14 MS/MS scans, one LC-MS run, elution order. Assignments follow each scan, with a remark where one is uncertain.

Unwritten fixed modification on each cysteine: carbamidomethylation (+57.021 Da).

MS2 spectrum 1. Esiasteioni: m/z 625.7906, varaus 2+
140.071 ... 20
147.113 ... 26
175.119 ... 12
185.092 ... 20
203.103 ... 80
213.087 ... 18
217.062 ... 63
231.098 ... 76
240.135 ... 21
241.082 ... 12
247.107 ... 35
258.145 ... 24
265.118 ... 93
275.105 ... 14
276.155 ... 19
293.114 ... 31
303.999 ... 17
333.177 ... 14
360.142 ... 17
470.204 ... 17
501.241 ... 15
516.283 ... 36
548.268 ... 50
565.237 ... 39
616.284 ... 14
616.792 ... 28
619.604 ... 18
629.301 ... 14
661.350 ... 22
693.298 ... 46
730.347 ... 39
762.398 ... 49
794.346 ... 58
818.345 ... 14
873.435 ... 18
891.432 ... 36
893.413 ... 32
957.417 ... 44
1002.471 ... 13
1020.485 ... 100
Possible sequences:
  TEEETLSQGEK (99%)
PTMs: none; Matched intensity: 43%; Cleavages seen: 8 of 10; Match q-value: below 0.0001; Precursor neutral mass: 1249.567 Da
Peak assignments:
140.071 ... 20 ?
147.113 ... 26 y1
175.119 ... 12 ?
185.092 ... 20 ?
203.103 ... 80 a2
213.087 ... 18 b2-18
217.062 ... 63 ?
231.098 ... 76 b2
240.135 ... 21 ?
241.082 ... 12 ?
247.107 ... 35 ?
258.145 ... 24 y2-18
265.118 ... 93 ?
275.105 ... 14 ?
276.155 ... 19 y2
293.114 ... 31 ?
303.999 ... 17 ?
333.177 ... 14 y3
360.142 ... 17 b3
470.204 ... 17 ?
501.241 ... 15 ?
516.283 ... 36 ?
548.268 ... 50 y5
565.237 ... 39 ?
616.284 ... 14 ?
616.792 ... 28 ?
619.604 ... 18 ?
629.301 ... 14 ?
661.350 ... 22 y6
693.298 ... 46 ?
730.347 ... 39 ?
762.398 ... 49 y7
794.346 ... 58 ?
818.345 ... 14 ?
873.435 ... 18 y8-18
891.432 ... 36 ?
893.413 ... 32 ?
957.417 ... 44 b9-18
1002.471 ... 13 y9-18
1020.485 ... 100 y9

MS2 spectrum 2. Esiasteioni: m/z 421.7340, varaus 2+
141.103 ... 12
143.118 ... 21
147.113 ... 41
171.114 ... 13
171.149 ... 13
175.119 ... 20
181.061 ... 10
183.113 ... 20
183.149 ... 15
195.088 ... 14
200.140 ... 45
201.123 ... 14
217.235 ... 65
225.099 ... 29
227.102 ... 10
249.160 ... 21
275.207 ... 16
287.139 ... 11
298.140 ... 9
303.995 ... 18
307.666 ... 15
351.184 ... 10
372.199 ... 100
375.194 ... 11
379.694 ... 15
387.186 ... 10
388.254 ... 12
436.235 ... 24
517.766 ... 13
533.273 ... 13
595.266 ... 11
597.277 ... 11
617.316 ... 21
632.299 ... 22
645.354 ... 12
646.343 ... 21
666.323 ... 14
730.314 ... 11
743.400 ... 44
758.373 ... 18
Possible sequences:
  VPEEIQK (90%)
PTMs: none; Matched intensity: 26%; Cleavages seen: 4 of 6; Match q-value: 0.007; Precursor neutral mass: 841.453 Da
Peak assignments:
141.103 ... 12 ?
143.118 ... 21 ?
147.113 ... 41 y1
171.114 ... 13 ?
171.149 ... 13 ?
175.119 ... 20 ?
181.061 ... 10 ?
183.113 ... 20 ?
183.149 ... 15 ?
195.088 ... 14 ?
200.140 ... 45 ?
201.123 ... 14 ?
217.235 ... 65 ?
225.099 ... 29 ?
227.102 ... 10 ?
249.160 ... 21 ?
275.207 ... 16 ?
287.139 ... 11 ?
298.140 ... 9 ?
303.995 ... 18 ?
307.666 ... 15 ?
351.184 ... 10 ?
372.199 ... 100 y6(2+)
375.194 ... 11 ?
379.694 ... 15 ?
387.186 ... 10 ?
388.254 ... 12 y3
436.235 ... 24 ?
517.766 ... 13 ?
533.273 ... 13 ?
595.266 ... 11 ?
597.277 ... 11 ?
617.316 ... 21 ?
632.299 ... 22 ?
645.354 ... 12 ?
646.343 ... 21 y5
666.323 ... 14 ?
730.314 ... 11 ?
743.400 ... 44 y6
758.373 ... 18 ?

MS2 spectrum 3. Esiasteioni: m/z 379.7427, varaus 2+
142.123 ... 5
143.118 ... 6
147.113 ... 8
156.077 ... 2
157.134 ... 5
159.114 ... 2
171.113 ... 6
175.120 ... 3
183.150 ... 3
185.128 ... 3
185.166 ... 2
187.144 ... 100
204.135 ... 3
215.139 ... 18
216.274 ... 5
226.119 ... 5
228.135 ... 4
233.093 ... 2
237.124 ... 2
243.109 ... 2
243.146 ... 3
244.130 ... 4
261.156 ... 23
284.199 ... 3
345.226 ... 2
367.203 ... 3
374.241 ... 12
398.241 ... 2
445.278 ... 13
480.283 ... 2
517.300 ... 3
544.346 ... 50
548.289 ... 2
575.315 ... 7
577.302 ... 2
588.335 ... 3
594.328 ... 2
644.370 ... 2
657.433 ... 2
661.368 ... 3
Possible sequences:
  TIVAINK (99%)
PTMs: none; Matched intensity: 79%; Cleavages seen: 6 of 6; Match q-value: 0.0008; Precursor neutral mass: 757.471 Da
Peak assignments:
142.123 ... 5 ?
143.118 ... 6 int. VA-28
147.113 ... 8 y1
156.077 ... 2 ?
157.134 ... 5 int. AI-28
159.114 ... 2 ?
171.113 ... 6 int. VA
175.120 ... 3 ?
183.150 ... 3 ?
185.128 ... 3 int. AI
185.166 ... 2 ?
187.144 ... 100 a2
204.135 ... 3 ?
215.139 ... 18 b2
216.274 ... 5 ?
226.119 ... 5 ?
228.135 ... 4 int. IN
233.093 ... 2 ?
237.124 ... 2 ?
243.109 ... 2 ?
243.146 ... 3 y2-18
244.130 ... 4 y2-17
261.156 ... 23 y2
284.199 ... 3 int. IVA
345.226 ... 2 ?
367.203 ... 3 ?
374.241 ... 12 y3
398.241 ... 2 int. VAIN
445.278 ... 13 y4
480.283 ... 2 ?
517.300 ... 3 ?
544.346 ... 50 y5
548.289 ... 2 ?
575.315 ... 7 ?
577.302 ... 2 ?
588.335 ... 3 ?
594.328 ... 2 ?
644.370 ... 2 ?
657.433 ... 2 y6
661.368 ... 3 ?

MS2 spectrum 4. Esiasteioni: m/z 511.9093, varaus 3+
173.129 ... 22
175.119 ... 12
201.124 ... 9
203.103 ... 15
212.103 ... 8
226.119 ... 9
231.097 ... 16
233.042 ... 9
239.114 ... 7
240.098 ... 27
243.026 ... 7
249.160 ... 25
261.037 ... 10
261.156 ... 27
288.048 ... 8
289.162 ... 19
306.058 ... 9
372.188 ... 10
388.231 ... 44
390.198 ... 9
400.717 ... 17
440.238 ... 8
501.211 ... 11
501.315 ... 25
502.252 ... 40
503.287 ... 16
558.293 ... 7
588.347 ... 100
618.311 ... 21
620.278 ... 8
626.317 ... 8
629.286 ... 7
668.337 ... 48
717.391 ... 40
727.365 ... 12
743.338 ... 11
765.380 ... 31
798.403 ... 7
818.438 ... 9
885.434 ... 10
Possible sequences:
  YLEDQSATWHQR (90%)
PTMs: none; Matched intensity: 13%; Cleavages seen: 7 of 11; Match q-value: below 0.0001; Precursor neutral mass: 1532.706 Da
Peak assignments:
173.129 ... 22 ?
175.119 ... 12 y1
201.124 ... 9 ?
203.103 ... 15 ?
212.103 ... 8 ?
226.119 ... 9 ?
231.097 ... 16 ?
233.042 ... 9 ?
239.114 ... 7 ?
240.098 ... 27 ?
243.026 ... 7 ?
249.160 ... 25 a2
261.037 ... 10 ?
261.156 ... 27 ?
288.048 ... 8 ?
289.162 ... 19 ?
306.058 ... 9 ?
372.188 ... 10 ?
388.231 ... 44 ?
390.198 ... 9 ?
400.717 ... 17 ?
440.238 ... 8 y3
501.211 ... 11 ?
501.315 ... 25 ?
502.252 ... 40 ?
503.287 ... 16 ?
558.293 ... 7 ?
588.347 ... 100 ?
618.311 ... 21 ?
620.278 ... 8 y10-18(2+)
626.317 ... 8 y4
629.286 ... 7 y10(2+)
668.337 ... 48 ?
717.391 ... 40 ?
727.365 ... 12 y5
743.338 ... 11 ?
765.380 ... 31 ?
798.403 ... 7 y6
818.438 ... 9 ?
885.434 ... 10 y7
Likely interfering peptide: QQFDLENK, 2+, precursor 511.25. Ions: y2 = 261.156 | y3 = 390.198 | y4 = 503.287 | y5 = 618.311 | y6 = 765.380

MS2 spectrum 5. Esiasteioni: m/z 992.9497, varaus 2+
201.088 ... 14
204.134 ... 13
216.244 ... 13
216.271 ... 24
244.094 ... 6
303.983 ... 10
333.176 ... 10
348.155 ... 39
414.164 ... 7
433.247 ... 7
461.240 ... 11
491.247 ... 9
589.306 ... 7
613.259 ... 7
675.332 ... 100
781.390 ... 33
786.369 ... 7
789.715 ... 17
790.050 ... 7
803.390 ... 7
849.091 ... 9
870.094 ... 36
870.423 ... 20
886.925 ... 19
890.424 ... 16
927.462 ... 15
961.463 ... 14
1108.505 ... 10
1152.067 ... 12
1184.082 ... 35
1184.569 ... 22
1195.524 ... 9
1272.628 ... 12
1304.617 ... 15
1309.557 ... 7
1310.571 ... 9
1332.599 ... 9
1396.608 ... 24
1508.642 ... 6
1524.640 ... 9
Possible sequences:
  AEFLQSNSM(ox)ASQPSSAEGK (99%)
PTMs: oxidation on M9; Matched intensity: 49%; Cleavages seen: 14 of 18; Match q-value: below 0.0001; Precursor neutral mass: 1983.885 Da
Peak assignments:
201.088 ... 14 b2
204.134 ... 13 y2
216.244 ... 13 ?
216.271 ... 24 ?
244.094 ... 6 ?
303.983 ... 10 ?
333.176 ... 10 y3
348.155 ... 39 b3
414.164 ... 7 ?
433.247 ... 7 a4
461.240 ... 11 b4
491.247 ... 9 y5
589.306 ... 7 b5
613.259 ... 7 ?
675.332 ... 100 y7
781.390 ... 33 ?
786.369 ... 7 y8-17
789.715 ... 17 ?
790.050 ... 7 ?
803.390 ... 7 y8
849.091 ... 9 ?
870.094 ... 36 ?
870.423 ... 20 ?
886.925 ... 19 ?
890.424 ... 16 y9
927.462 ... 15 ?
961.463 ... 14 y10
1108.505 ... 10 y11
1152.067 ... 12 ?
1184.082 ... 35 ?
1184.569 ... 22 ?
1195.524 ... 9 y12
1272.628 ... 12 ?
1304.617 ... 15 ?
1309.557 ... 7 y13
1310.571 ... 9 b12
1332.599 ... 9 y14-64
1396.608 ... 24 y14
1508.642 ... 6 ?
1524.640 ... 9 ?

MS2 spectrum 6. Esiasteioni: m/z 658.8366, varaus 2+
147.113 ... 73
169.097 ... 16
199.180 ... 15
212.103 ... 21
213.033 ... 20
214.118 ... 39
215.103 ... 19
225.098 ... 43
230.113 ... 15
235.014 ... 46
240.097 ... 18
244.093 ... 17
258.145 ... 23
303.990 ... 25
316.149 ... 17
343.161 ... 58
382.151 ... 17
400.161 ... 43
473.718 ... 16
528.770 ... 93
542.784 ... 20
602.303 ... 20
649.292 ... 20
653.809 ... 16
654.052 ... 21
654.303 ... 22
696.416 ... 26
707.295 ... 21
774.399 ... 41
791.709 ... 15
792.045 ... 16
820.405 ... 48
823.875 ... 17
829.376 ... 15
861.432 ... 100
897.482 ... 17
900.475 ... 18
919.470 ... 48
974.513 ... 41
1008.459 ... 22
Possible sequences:
  VDQLSGEQEALK (90%)
PTMs: none; Matched intensity: 31%; Cleavages seen: 5 of 11; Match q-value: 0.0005; Precursor neutral mass: 1315.659 Da
Peak assignments:
147.113 ... 73 y1
169.097 ... 16 ?
199.180 ... 15 ?
212.103 ... 21 ?
213.033 ... 20 ?
214.118 ... 39 ?
215.103 ... 19 b2
225.098 ... 43 ?
230.113 ... 15 ?
235.014 ... 46 ?
240.097 ... 18 ?
244.093 ... 17 ?
258.145 ... 23 int. LSG
303.990 ... 25 ?
316.149 ... 17 ?
343.161 ... 58 b3
382.151 ... 17 ?
400.161 ... 43 ?
473.718 ... 16 ?
528.770 ... 93 ?
542.784 ... 20 y10-18(2+)
602.303 ... 20 ?
649.292 ... 20 ?
653.809 ... 16 ?
654.052 ... 21 ?
654.303 ... 22 ?
696.416 ... 26 ?
707.295 ... 21 ?
774.399 ... 41 y7
791.709 ... 15 ?
792.045 ... 16 ?
820.405 ... 48 ?
823.875 ... 17 ?
829.376 ... 15 ?
861.432 ... 100 y8
897.482 ... 17 ?
900.475 ... 18 ?
919.470 ... 48 ?
974.513 ... 41 y9
1008.459 ... 22 ?

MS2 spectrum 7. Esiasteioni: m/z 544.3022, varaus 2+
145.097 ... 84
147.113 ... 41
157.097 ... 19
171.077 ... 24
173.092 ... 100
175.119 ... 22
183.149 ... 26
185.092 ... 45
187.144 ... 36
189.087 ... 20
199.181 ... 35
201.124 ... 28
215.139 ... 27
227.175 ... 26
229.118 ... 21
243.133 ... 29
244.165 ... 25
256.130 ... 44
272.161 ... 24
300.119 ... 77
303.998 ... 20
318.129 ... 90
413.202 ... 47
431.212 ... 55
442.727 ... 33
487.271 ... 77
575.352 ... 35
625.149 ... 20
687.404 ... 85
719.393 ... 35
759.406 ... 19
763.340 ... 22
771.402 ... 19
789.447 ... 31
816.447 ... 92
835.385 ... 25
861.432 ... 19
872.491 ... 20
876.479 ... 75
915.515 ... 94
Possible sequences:
  TAVEGLQLEK (90%)
PTMs: none; Matched intensity: 33%; Cleavages seen: 4 of 9; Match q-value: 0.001; Precursor neutral mass: 1086.590 Da
Peak assignments:
145.097 ... 84 a2
147.113 ... 41 y1
157.097 ... 19 ?
171.077 ... 24 ?
173.092 ... 100 b2
175.119 ... 22 ?
183.149 ... 26 ?
185.092 ... 45 ?
187.144 ... 36 ?
189.087 ... 20 ?
199.181 ... 35 ?
201.124 ... 28 ?
215.139 ... 27 ?
227.175 ... 26 ?
229.118 ... 21 ?
243.133 ... 29 ?
244.165 ... 25 a3
256.130 ... 44 ?
272.161 ... 24 b3
300.119 ... 77 ?
303.998 ... 20 ?
318.129 ... 90 ?
413.202 ... 47 ?
431.212 ... 55 ?
442.727 ... 33 ?
487.271 ... 77 ?
575.352 ... 35 ?
625.149 ... 20 ?
687.404 ... 85 y6
719.393 ... 35 ?
759.406 ... 19 ?
763.340 ... 22 ?
771.402 ... 19 ?
789.447 ... 31 ?
816.447 ... 92 y7
835.385 ... 25 ?
861.432 ... 19 ?
872.491 ... 20 ?
876.479 ... 75 ?
915.515 ... 94 y8
Likely interfering peptide: LPSDVVTTVR, 2+, precursor 543.81. Ions: y1 = 175.119 | b4 = 413.202 | y5 = 575.352 | y7 = 789.447 | y8 = 876.479

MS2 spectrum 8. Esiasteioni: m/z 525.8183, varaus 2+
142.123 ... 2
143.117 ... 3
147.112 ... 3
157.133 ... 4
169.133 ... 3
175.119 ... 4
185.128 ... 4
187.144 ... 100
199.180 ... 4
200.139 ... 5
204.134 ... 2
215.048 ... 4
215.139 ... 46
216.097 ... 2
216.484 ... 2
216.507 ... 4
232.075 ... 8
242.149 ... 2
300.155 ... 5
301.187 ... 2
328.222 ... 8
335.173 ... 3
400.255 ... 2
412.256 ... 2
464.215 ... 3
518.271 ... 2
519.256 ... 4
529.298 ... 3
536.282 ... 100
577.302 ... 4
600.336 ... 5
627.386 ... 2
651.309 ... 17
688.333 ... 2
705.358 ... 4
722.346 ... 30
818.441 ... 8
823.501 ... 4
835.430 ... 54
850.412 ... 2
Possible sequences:
  NLPVVQPGVK (90%)
PTMs: none; Matched intensity: 4%; Cleavages seen: 4 of 9; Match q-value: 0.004; Precursor neutral mass: 1049.622 Da
Peak assignments:
142.123 ... 2 ?
143.117 ... 3 ?
147.112 ... 3 y1
157.133 ... 4 ?
169.133 ... 3 ?
175.119 ... 4 ?
185.128 ... 4 ?
187.144 ... 100 ?
199.180 ... 4 ?
200.139 ... 5 a2
204.134 ... 2 ?
215.048 ... 4 ?
215.139 ... 46 ?
216.097 ... 2 ?
216.484 ... 2 ?
216.507 ... 4 ?
232.075 ... 8 ?
242.149 ... 2 ?
300.155 ... 5 ?
301.187 ... 2 ?
328.222 ... 8 ?
335.173 ... 3 ?
400.255 ... 2 y4
412.256 ... 2 y8(2+)
464.215 ... 3 ?
518.271 ... 2 ?
519.256 ... 4 ?
529.298 ... 3 ?
536.282 ... 100 ?
577.302 ... 4 ?
600.336 ... 5 ?
627.386 ... 2 y6
651.309 ... 17 ?
688.333 ... 2 ?
705.358 ... 4 ?
722.346 ... 30 ?
818.441 ... 8 ?
823.501 ... 4 y8
835.430 ... 54 ?
850.412 ... 2 ?
Likely interfering peptide: ACLQIEMGK, 2+, precursor 525.26. Ions: y2 = 204.134 | b2 = 232.075 | y3 = 335.173 | y4 = 464.215 | y5 = 577.302 | y6 = 705.358 | y7 = 818.441

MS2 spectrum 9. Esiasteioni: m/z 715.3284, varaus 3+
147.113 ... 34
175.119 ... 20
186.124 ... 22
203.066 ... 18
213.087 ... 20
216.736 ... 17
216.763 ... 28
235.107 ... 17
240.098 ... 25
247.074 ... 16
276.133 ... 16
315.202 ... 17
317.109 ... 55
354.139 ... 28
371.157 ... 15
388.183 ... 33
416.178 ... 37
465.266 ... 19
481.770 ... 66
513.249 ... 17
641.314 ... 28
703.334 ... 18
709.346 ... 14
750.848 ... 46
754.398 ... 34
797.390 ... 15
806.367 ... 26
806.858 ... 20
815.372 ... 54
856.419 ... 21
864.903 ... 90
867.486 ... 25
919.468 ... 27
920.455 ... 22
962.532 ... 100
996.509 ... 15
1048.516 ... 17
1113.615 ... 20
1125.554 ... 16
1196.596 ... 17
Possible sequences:
  SDNVVEGSCAEELLQNSHR (99%)
PTMs: only the fixed ones; Matched intensity: 48%; Cleavages seen: 13 of 18; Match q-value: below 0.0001; Precursor neutral mass: 2142.963 Da
Peak assignments:
147.113 ... 34 ?
175.119 ... 20 y1
186.124 ... 22 ?
203.066 ... 18 b2
213.087 ... 20 ?
216.736 ... 17 ?
216.763 ... 28 ?
235.107 ... 17 ?
240.098 ... 25 ?
247.074 ... 16 ?
276.133 ... 16 ?
315.202 ... 17 ?
317.109 ... 55 b3
354.139 ... 28 ?
371.157 ... 15 ?
388.183 ... 33 a4
416.178 ... 37 b4
465.266 ... 19 ?
481.770 ... 66 ?
513.249 ... 17 y4
641.314 ... 28 y5
703.334 ... 18 ?
709.346 ... 14 ?
750.848 ... 46 y13(2+)
754.398 ... 34 y6
797.390 ... 15 ?
806.367 ... 26 y14-18(2+)
806.858 ... 20 y14-17(2+)
815.372 ... 54 y14(2+)
856.419 ... 21 ?
864.903 ... 90 y15(2+)
867.486 ... 25 y7
919.468 ... 27 ?
920.455 ... 22 ?
962.532 ... 100 ?
996.509 ... 15 y8
1048.516 ... 17 ?
1113.615 ... 20 ?
1125.554 ... 16 y9
1196.596 ... 17 y10

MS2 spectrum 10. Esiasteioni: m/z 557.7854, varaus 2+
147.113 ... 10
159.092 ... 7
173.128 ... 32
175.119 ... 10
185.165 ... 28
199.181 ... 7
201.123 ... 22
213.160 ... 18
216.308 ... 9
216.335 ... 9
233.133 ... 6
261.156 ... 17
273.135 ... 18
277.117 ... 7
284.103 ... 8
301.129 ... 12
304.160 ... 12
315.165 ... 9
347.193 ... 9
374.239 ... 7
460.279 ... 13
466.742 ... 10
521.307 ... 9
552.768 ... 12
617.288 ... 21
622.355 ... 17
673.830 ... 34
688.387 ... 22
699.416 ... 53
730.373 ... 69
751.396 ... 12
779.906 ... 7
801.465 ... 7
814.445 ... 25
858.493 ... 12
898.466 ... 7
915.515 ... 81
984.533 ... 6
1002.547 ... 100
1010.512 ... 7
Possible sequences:
  NWDPVQLSR (90%)
PTMs: none; Matched intensity: 17%; Cleavages seen: 3 of 8; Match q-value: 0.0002; Precursor neutral mass: 1113.556 Da
Peak assignments:
147.113 ... 10 ?
159.092 ... 7 imm(W)
173.128 ... 32 ?
175.119 ... 10 y1
185.165 ... 28 ?
199.181 ... 7 ?
201.123 ... 22 ?
213.160 ... 18 ?
216.308 ... 9 ?
216.335 ... 9 ?
233.133 ... 6 ?
261.156 ... 17 ?
273.135 ... 18 a2
277.117 ... 7 ?
284.103 ... 8 b2-17
301.129 ... 12 b2
304.160 ... 12 ?
315.165 ... 9 ?
347.193 ... 9 ?
374.239 ... 7 ?
460.279 ... 13 ?
466.742 ... 10 ?
521.307 ... 9 ?
552.768 ... 12 ?
617.288 ... 21 ?
622.355 ... 17 ?
673.830 ... 34 ?
688.387 ... 22 ?
699.416 ... 53 y6
730.373 ... 69 ?
751.396 ... 12 ?
779.906 ... 7 ?
801.465 ... 7 ?
814.445 ... 25 y7
858.493 ... 12 ?
898.466 ... 7 ?
915.515 ... 81 ?
984.533 ... 6 ?
1002.547 ... 100 ?
1010.512 ... 7 ?
Likely interfering peptide: ISGGLEVLAEK, 2+, precursor 558.32. Ions: y1 = 147.113 | b2 = 201.123 | b4 = 315.165 | y3 = 347.193 | y4 = 460.279 | y6 = 688.387 | y8 = 858.493 | y9 = 915.515 | y10 = 1002.547

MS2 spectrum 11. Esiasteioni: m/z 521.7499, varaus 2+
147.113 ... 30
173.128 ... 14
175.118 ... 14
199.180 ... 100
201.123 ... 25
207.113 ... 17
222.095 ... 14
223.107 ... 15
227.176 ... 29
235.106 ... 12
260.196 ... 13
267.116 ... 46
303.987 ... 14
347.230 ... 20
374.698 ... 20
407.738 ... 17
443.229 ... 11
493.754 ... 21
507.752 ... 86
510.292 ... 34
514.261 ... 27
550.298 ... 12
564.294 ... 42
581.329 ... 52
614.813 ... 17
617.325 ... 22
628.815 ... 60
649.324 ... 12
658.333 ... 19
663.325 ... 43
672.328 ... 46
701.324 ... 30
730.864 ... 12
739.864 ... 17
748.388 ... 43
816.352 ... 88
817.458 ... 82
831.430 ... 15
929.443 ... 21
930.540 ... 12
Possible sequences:
  MYPIDFEK (90%)
PTMs: none; Matched intensity: 11%; Cleavages seen: 2 of 7; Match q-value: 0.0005; Precursor neutral mass: 1041.485 Da
Peak assignments:
147.113 ... 30 y1
173.128 ... 14 ?
175.118 ... 14 ?
199.180 ... 100 ?
201.123 ... 25 ?
207.113 ... 17 ?
222.095 ... 14 ?
223.107 ... 15 ?
227.176 ... 29 ?
235.106 ... 12 ?
260.196 ... 13 ?
267.116 ... 46 a2
303.987 ... 14 ?
347.230 ... 20 ?
374.698 ... 20 y6(2+)
407.738 ... 17 ?
443.229 ... 11 ?
493.754 ... 21 ?
507.752 ... 86 ?
510.292 ... 34 ?
514.261 ... 27 ?
550.298 ... 12 ?
564.294 ... 42 ?
581.329 ... 52 ?
614.813 ... 17 ?
617.325 ... 22 ?
628.815 ... 60 ?
649.324 ... 12 ?
658.333 ... 19 ?
663.325 ... 43 ?
672.328 ... 46 ?
701.324 ... 30 ?
730.864 ... 12 ?
739.864 ... 17 ?
748.388 ... 43 y6
816.352 ... 88 ?
817.458 ... 82 ?
831.430 ... 15 ?
929.443 ... 21 ?
930.540 ... 12 ?
Likely interfering peptide: ERIDTRNELESYAYSLK, 4+, precursor 522.52. Ions: y2 = 260.196 | y3 = 347.230 | y4 = 510.292 | b4 = 514.261 | y5 = 581.329 | y7 = 831.430

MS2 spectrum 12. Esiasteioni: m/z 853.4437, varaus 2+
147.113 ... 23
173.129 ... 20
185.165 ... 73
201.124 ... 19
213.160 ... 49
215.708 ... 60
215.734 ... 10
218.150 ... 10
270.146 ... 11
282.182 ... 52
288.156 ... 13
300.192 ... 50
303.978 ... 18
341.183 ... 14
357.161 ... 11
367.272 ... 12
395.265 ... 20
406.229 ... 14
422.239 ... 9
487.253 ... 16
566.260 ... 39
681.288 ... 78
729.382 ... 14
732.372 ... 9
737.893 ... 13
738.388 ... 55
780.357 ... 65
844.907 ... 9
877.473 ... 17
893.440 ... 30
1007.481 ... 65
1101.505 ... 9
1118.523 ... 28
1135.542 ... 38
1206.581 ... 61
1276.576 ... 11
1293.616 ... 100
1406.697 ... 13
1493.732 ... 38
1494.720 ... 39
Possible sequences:
  LVSLSAQNLVDCSTAK (99%)
PTMs: only the fixed ones; Matched intensity: 73%; Cleavages seen: 13 of 15; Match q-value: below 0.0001; Precursor neutral mass: 1704.873 Da
Peak assignments:
147.113 ... 23 y1
173.129 ... 20 ?
185.165 ... 73 a2
201.124 ... 19 y2-17
213.160 ... 49 b2
215.708 ... 60 ?
215.734 ... 10 ?
218.150 ... 10 y2
270.146 ... 11 int. SLS-18
282.182 ... 52 b3-18
288.156 ... 13 int. SLS
300.192 ... 50 b3
303.978 ... 18 ?
341.183 ... 14 ?
357.161 ... 11 ?
367.272 ... 12 ?
395.265 ... 20 b4-18
406.229 ... 14 y4
422.239 ... 9 ?
487.253 ... 16 ?
566.260 ... 39 y5
681.288 ... 78 y6
729.382 ... 14 ?
732.372 ... 9 ?
737.893 ... 13 ?
738.388 ... 55 ?
780.357 ... 65 y7
844.907 ... 9 ?
877.473 ... 17 ?
893.440 ... 30 y8
1007.481 ... 65 y9
1101.505 ... 9 ?
1118.523 ... 28 y10-17
1135.542 ... 38 y10
1206.581 ... 61 y11
1276.576 ... 11 y12-17
1293.616 ... 100 y12
1406.697 ... 13 y13
1493.732 ... 38 y14
1494.720 ... 39 ?

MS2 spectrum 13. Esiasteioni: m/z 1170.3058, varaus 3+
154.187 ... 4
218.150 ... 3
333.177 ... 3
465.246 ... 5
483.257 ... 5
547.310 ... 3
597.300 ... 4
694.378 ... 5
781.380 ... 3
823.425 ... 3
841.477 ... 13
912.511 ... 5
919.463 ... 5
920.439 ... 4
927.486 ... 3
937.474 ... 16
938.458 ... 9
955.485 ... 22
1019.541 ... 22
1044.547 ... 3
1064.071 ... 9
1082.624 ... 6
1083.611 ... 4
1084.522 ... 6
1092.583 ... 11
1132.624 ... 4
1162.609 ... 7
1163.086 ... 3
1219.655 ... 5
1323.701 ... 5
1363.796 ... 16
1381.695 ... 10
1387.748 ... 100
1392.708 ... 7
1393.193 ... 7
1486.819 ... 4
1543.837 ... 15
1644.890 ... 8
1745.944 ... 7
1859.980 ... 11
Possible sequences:
  VSDRPASEELPSIPTPTPATVPALGLAPAPASVATK (60%)
Precursor neutral mass: 3507.896 Da
Peak assignments:
154.187 ... 4 ?
218.150 ... 3 ?
333.177 ... 3 ?
465.246 ... 5 ?
483.257 ... 5 ?
547.310 ... 3 ?
597.300 ... 4 ?
694.378 ... 5 ?
781.380 ... 3 ?
823.425 ... 3 ?
841.477 ... 13 y9
912.511 ... 5 y10
919.463 ... 5 ?
920.439 ... 4 ?
927.486 ... 3 ?
937.474 ... 16 ?
938.458 ... 9 ?
955.485 ... 22 ?
1019.541 ... 22 ?
1044.547 ... 3 ?
1064.071 ... 9 ?
1082.624 ... 6 y12
1083.611 ... 4 ?
1084.522 ... 6 b10
1092.583 ... 11 ?
1132.624 ... 4 ?
1162.609 ... 7 ?
1163.086 ... 3 ?
1219.655 ... 5 ?
1323.701 ... 5 ?
1363.796 ... 16 y15
1381.695 ... 10 b13
1387.748 ... 100 ?
1392.708 ... 7 ?
1393.193 ... 7 ?
1486.819 ... 4 ?
1543.837 ... 15 ?
1644.890 ... 8 ?
1745.944 ... 7 ?
1859.980 ... 11 ?

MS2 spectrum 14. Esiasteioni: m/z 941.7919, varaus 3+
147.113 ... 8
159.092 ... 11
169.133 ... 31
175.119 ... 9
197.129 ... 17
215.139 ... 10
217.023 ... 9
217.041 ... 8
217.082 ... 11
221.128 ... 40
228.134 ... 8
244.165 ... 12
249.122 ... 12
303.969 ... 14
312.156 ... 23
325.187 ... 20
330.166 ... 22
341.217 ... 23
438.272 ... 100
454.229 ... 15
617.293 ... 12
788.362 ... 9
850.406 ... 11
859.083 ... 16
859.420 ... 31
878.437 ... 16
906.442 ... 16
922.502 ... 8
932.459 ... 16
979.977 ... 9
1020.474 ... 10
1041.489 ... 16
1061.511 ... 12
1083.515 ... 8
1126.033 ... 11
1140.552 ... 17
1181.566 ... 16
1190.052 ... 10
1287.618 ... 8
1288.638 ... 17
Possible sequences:
  TFPVQEYFLEDCIQMTHFVPPPK (99%)
PTMs: only the fixed ones; Matched intensity: 63%; Cleavages seen: 11 of 22; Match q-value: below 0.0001; Precursor neutral mass: 2822.354 Da
Peak assignments:
147.113 ... 8 y1
159.092 ... 11 ?
169.133 ... 31 int. PV-28
175.119 ... 9 ?
197.129 ... 17 int. PV
215.139 ... 10 ?
217.023 ... 9 ?
217.041 ... 8 ?
217.082 ... 11 ?
221.128 ... 40 a2
228.134 ... 8 int. VQ
244.165 ... 12 y2
249.122 ... 12 b2
303.969 ... 14 ?
312.156 ... 23 ?
325.187 ... 20 int. PVQ
330.166 ... 22 ?
341.217 ... 23 y3
438.272 ... 100 y4
454.229 ... 15 int. PVQE
617.293 ... 12 int. PVQEY
788.362 ... 9 ?
850.406 ... 11 ?
859.083 ... 16 y21(3+)
859.420 ... 31 y21(3+) 13C
878.437 ... 16 ?
906.442 ... 16 y15(2+)
922.502 ... 8 y8
932.459 ... 16 ?
979.977 ... 9 y16(2+)
1020.474 ... 10 ?
1041.489 ... 16 ?
1061.511 ... 12 y17(2+)
1083.515 ... 8 ?
1126.033 ... 11 y18(2+)
1140.552 ... 17 ?
1181.566 ... 16 y19-17(2+)
1190.052 ... 10 y19(2+)
1287.618 ... 8 ?
1288.638 ... 17 ?

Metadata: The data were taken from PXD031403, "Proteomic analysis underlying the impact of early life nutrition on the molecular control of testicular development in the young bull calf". Source organism: Bos taurus. The sample: material: testes parenchyma. Protein cleavage by trypsin. Instrument: Q Exactive; fragmentation: HCD.